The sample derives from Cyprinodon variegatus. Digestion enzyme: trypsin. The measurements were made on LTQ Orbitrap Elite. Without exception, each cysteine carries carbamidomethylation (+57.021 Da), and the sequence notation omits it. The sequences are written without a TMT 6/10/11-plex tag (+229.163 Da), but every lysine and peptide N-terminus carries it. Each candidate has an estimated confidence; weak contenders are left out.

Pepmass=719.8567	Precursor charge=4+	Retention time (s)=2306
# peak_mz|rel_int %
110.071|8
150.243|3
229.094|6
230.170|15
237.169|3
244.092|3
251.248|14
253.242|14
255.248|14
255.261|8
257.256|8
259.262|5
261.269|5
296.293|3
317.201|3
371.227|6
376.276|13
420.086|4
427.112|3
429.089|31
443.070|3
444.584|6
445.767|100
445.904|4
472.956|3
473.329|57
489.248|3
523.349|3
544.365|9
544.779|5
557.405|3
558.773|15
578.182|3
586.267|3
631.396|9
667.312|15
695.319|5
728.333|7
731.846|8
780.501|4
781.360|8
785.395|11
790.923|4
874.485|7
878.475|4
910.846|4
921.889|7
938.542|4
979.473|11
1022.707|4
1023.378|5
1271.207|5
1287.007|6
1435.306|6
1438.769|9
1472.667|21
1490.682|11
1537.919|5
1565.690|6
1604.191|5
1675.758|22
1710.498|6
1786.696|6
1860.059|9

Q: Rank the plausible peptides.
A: SHTTEHGHTDGTANNNVDQSAPK - near certain

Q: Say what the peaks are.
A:
imm H: 110.071
tag ion: 230.170
y(2) 2+: 237.169
b(1): 317.201
y(5)-H2O 2+: 371.227
y(1): 376.276
y(2): 473.329
y(3): 544.365
b(8) 2+: 558.773
y(4): 631.396
b(11) 2+: 695.319
b(13) 2+: 781.360
b(5): 785.395
y(6): 874.485
b(7): 979.473
b(12)-H2O: 1472.667
b(12): 1490.682
b(14): 1675.758

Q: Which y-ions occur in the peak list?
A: y1, y2, y3, y4 and y6.

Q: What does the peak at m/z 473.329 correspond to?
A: m/z 473.329: y(2), the last 2 residues (PK), charge 1+.

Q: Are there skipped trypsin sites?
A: None were missed.